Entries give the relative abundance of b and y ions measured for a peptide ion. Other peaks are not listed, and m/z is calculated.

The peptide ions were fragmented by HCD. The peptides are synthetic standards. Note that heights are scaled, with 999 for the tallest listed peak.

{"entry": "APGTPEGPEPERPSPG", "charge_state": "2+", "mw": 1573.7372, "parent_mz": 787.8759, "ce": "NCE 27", "peaks": [[169.097, 112, "b2"], [173.092, 127, "y2"], [226.119, 76, "b3"], [260.124, 8, "y3"], [327.166, 590, "b4"], [357.177, 79, "y4"], [424.219, 10, "b5"], [483.238, 15, "y9++"], [511.749, 33, "y10++"], [513.278, 70, "y5"], [553.262, 97, "b6"], [576.270, 10, "y11++"], [609.791, 27, "b12++"], [610.283, 67, "b7"], [624.796, 999, "y12++"], [642.321, 15, "y6"], [658.318, 7, "b13++"], [675.320, 103, "y13++"], [701.833, 83, "b14++"], [703.831, 51, "y14++"], [739.373, 331, "y7"], [750.360, 5, "b15++"], [752.357, 444, "y15++"], [836.378, 75, "b9"], [868.416, 16, "y8"], [965.469, 218, "y9"], [1022.490, 352, "y10"], [1062.474, 15, "b11"], [1151.533, 76, "y11"], [1218.575, 47, "b12"], [1248.585, 931, "y12"], [1349.633, 20, "y13"], [1402.660, 14, "b14"], [1406.655, 117, "y14"]]}

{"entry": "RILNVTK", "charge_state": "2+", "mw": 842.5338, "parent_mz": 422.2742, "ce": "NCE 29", "peaks": [[147.113, 608, "y1"], [248.160, 580, "y2"], [249.163, 91, "b4++"], [270.192, 56, "b2"], [347.229, 20, "y3"], [349.221, 110, "b6++"], [383.277, 143, "b3"], [461.272, 21, "y4"], [497.319, 998, "b4"], [574.356, 14, "y5"], [596.388, 999, "b5"], [697.436, 488, "b6"]]}

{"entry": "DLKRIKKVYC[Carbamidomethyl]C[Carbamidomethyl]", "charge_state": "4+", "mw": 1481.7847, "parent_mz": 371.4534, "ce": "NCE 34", "peaks": [[179.048, 814, "y1"], [229.118, 194, "b2"], [252.169, 22, "b6+++"], [257.161, 95, "b4++"], [313.703, 27, "b5++"], [327.890, 133, "b8+++"], [339.079, 77, "y2"], [377.750, 109, "b6++"], [382.245, 999, "b9+++"], [435.588, 515, "b10+++"], [441.798, 287, "b7++"], [491.332, 653, "b8++"], [513.314, 285, "b4"], [572.864, 720, "b9++"], [626.398, 51, "b5"], [652.879, 58, "b10++"], [754.493, 162, "b6"], [882.588, 54, "b7"], [981.657, 39, "b8"]]}

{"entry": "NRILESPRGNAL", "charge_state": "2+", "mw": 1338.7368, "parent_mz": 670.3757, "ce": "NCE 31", "peaks": [[203.139, 63, "y2"], [271.151, 332, "b2"], [384.235, 128, "b3"], [483.778, 470, "b8++"], [497.319, 161, "b4"], [512.288, 63, "b9++"], [569.310, 120, "b10++"], [604.828, 246, "b11++"], [613.354, 101, "y11++"], [626.362, 766, "b5"], [627.357, 366, "y6"], [713.394, 408, "b6"], [714.389, 999, "y7"], [843.432, 544, "y8"], [956.516, 748, "y9"], [1069.600, 651, "y10"]]}

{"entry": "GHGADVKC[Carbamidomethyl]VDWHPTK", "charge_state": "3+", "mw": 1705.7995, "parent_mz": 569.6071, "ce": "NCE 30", "peaks": [[147.113, 290, "y1"], [195.088, 999, "b2"], [248.160, 147, "y2"], [252.109, 116, "b3"], [323.146, 56, "b4"], [345.213, 846, "y3"], [413.187, 158, "b8++"], [438.173, 519, "b5"], [482.272, 71, "y4"], [520.235, 154, "b10++"], [521.742, 149, "y8++"], [537.242, 460, "b6"], [585.790, 134, "y9++"], [635.324, 479, "y10++"], [665.337, 57, "b7"], [668.352, 399, "y5"], [681.804, 230, "b12++"], [728.356, 44, "y12++"], [756.867, 873, "y13++"], [780.854, 49, "b14++"], [783.378, 310, "y6"], [882.447, 186, "y7"], [1042.477, 434, "y8"]]}

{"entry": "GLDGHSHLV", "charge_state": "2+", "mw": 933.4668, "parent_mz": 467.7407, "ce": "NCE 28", "peaks": [[118.086, 65, "y1"], [171.113, 231, "b2"], [231.170, 124, "y2"], [286.140, 8, "b3"], [296.664, 37, "y5++"], [325.174, 100, "y6++"], [352.659, 115, "b7++"], [368.229, 71, "y3"], [382.688, 666, "y7++"], [409.201, 213, "b8++"], [439.230, 102, "y8++"], [455.261, 92, "y4"], [480.220, 36, "b5"], [567.252, 11, "b6"], [592.320, 63, "y5"], [649.342, 119, "y6"], [704.311, 281, "b7"], [764.369, 999, "y7"]]}

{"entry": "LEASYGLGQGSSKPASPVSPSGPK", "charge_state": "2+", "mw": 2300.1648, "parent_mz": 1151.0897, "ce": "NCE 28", "peaks": [[243.134, 55, "b2"], [244.166, 106, "y2"], [301.187, 139, "y3"], [314.171, 57, "b3"], [388.219, 35, "y4"], [401.203, 35, "b4"], [485.272, 491, "y5"], [564.266, 25, "b5"], [572.304, 320, "y6"], [621.288, 57, "b6"], [734.372, 92, "b7"], [768.425, 461, "y8"], [784.407, 185, "y17++"], [791.393, 43, "b8"], [840.949, 101, "y18++"], [855.457, 159, "y9"], [869.460, 242, "y19++"], [919.452, 89, "b9"], [926.494, 33, "y10"], [950.992, 181, "y20++"], [976.473, 24, "b10"], [994.508, 213, "y21++"], [1023.547, 999, "y11"], [1030.026, 310, "y22++"], [1063.505, 55, "b11"], [1094.548, 33, "y23++"], [1238.674, 142, "y13"], [1278.632, 190, "b13"], [1325.706, 90, "y14"], [1382.727, 279, "y15"], [1446.722, 47, "b15"], [1510.786, 53, "y16"], [1533.754, 95, "b16"], [1567.807, 261, "y17"], [1729.875, 54, "b18"], [1737.913, 72, "y19"], [1816.908, 36, "b19"]]}

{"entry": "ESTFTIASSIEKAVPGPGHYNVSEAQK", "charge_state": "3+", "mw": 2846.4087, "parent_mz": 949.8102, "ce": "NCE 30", "peaks": [[147.113, 111, "y1"], [217.082, 43, "b2"], [275.171, 34, "y2"], [318.130, 70, "b3"], [346.208, 119, "y3"], [465.198, 33, "b4"], [538.262, 42, "y9++"], [562.283, 52, "y5"], [566.246, 39, "b5"], [615.299, 147, "y11++"], [692.336, 858, "y13++"], [775.394, 140, "y7"], [841.436, 44, "y16++"], [938.458, 155, "y8"], [962.500, 40, "y18++"], [1006.016, 67, "y19++"], [1049.532, 334, "y20++"], [1075.517, 57, "y9"], [1085.050, 435, "y21++"], [1132.538, 51, "y10"], [1141.592, 220, "y22++"], [1192.116, 160, "y23++"], [1229.591, 68, "y11"], [1286.612, 151, "y12"], [1365.690, 59, "b13"], [1383.665, 999, "y13"], [1464.758, 149, "b14"], [1482.734, 51, "y14"]]}